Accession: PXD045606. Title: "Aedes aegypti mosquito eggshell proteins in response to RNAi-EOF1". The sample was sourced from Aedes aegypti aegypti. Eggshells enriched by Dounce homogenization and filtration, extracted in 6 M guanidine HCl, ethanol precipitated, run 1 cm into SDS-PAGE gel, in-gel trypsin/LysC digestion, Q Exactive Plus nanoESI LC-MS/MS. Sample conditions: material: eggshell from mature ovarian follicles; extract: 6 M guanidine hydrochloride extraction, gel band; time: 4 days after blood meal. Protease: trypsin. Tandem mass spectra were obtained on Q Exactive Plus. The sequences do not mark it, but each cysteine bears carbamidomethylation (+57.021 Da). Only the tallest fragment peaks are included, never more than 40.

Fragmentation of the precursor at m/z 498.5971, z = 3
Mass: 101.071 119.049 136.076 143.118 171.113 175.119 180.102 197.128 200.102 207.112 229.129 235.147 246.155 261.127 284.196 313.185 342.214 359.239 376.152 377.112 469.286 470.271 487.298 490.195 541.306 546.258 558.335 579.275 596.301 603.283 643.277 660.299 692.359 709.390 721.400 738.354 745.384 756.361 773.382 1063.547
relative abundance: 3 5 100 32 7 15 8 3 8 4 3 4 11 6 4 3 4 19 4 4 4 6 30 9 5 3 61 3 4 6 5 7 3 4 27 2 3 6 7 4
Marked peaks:
- 101.071: immonium Q
- 136.076: immonium Y
- 143.118: a2
- 171.113: b2
- 175.119: y1
- 200.102: int. AQ
- 229.129: y2-NH3
- 246.155: y2
- 261.127: int. LM[Oxidation]
- 284.196: b3
- 313.185: int. AQL
- 342.214: y3-NH3
- 359.239: y3
- 376.152: int. LM[Oxidation]D
- 377.112: int. M[Oxidation]DN
- 469.286: y4-H2O
- 470.271: y4-NH3
- 487.298: y4
- 490.195: int. LM[Oxidation]DN
- 541.306: y5-NH3
- 546.258: b5
- 558.335: y5
- 596.301: b6-CH4SO
- 643.277: b6-NH3
- 660.299: b6
- 709.390: b7-CH4SO
- 721.400: y6
- 745.384: a7
- 756.361: b7-NH3
- 773.382: b7
- 1063.547: y9
Possible peptides:
  GILM[Oxidation]DNLYAQLAR (0.99)
Modified residues: oxidation on M4; Chemical formula: C65H108N18O20S; Calculated mass: 1492.7708 Da; Explained intensity: 92%; Backbone bonds with an ion: 11 of 12; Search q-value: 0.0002; From protein: AAEL009599-PA (AaeL_AAEL009599, A0A1S4FMX8); Protein positions: 221-233; Organism: Aedes aegypti; Order not shown by the fragments: G1-I2